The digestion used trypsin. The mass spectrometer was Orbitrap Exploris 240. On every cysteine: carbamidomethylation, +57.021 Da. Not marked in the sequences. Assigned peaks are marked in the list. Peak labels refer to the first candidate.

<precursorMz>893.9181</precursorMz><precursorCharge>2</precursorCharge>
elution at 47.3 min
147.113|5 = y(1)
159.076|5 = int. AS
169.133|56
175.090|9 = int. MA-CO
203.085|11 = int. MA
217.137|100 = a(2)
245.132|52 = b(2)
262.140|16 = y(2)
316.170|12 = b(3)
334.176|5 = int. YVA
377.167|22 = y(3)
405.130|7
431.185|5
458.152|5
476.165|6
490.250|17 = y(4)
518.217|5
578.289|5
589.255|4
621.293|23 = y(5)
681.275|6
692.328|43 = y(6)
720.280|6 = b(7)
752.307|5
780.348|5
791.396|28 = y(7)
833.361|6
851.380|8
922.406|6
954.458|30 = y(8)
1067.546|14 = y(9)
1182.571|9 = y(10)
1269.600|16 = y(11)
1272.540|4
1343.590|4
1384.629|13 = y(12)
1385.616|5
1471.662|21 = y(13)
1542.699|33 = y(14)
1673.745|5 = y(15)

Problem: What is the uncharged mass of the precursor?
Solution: Subtract 1.00728 from the m/z and multiply the result by 2: 1785.822 Da.

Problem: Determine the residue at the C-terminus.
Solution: Lysine, written K.

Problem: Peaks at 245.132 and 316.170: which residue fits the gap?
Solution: Gap 71.038: alanine (A), residue mass 71.037.

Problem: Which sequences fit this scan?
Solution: {"IMASDSDLYVAMIDDK": "99%"}

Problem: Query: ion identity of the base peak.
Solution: The ion a(2) accounts for m/z 217.137: the first 2 residues (IM), charge 1+, minus CO.

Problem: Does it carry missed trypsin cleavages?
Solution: No missed sites.

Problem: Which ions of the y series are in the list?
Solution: y1, y2, y3, y4, y5, y6, y7, y8, y9, y10, y11, y12, y13, y14 and y15.